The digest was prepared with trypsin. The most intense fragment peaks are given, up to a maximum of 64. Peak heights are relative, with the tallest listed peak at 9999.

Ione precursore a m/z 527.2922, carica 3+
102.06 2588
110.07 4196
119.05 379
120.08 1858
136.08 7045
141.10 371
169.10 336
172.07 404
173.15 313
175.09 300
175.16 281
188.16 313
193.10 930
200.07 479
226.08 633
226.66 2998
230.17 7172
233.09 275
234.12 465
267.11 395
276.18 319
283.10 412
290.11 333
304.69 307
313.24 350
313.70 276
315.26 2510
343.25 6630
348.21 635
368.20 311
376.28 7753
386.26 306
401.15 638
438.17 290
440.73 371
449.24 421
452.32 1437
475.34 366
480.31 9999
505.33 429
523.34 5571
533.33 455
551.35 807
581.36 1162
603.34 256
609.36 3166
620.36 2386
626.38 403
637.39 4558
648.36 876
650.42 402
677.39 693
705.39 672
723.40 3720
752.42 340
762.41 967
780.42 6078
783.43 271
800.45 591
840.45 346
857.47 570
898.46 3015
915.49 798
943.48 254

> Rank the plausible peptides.
#1 (+229.16)-IHENGYNFK(+229.16)	99%

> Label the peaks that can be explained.
480.31 [b2], 376.28 [y1], 230.17 [cleaved tag], 136.08 [imm(Y)], 343.25 [b1], 780.42 [b5], 523.34 [y2], 637.39 [y3], 110.07 [imm(H)], 723.40 [b4], 609.36 [b3], 102.06 [imm(E)], 315.26 [a1], 620.36 [y3-NH3], 120.08 [imm(F)], 452.32 [a2], 581.36 [a3], 762.41 [b5-H2O], 915.49 [a6], 705.39 [b4-H2O], 800.45 [y4], 857.47 [y5], 505.33 [y2-H2O], 172.07 [internal NG], 267.11 [internal HE], 840.45 [y5-NH3], 752.42 [a5], 783.43 [y4-NH3], 943.48 [b6]

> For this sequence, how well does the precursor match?
Referenced to the computed m/z of 527.2926, the error is -0.8 ppm.

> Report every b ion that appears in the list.
b1, b2, b3, b4, b5 and b6.

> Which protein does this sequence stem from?
Serine/threonine-protein kinase Nek6 (NEK6, Q9HC98), residues 219 to 227 (not unique: other genes encoding it, 1).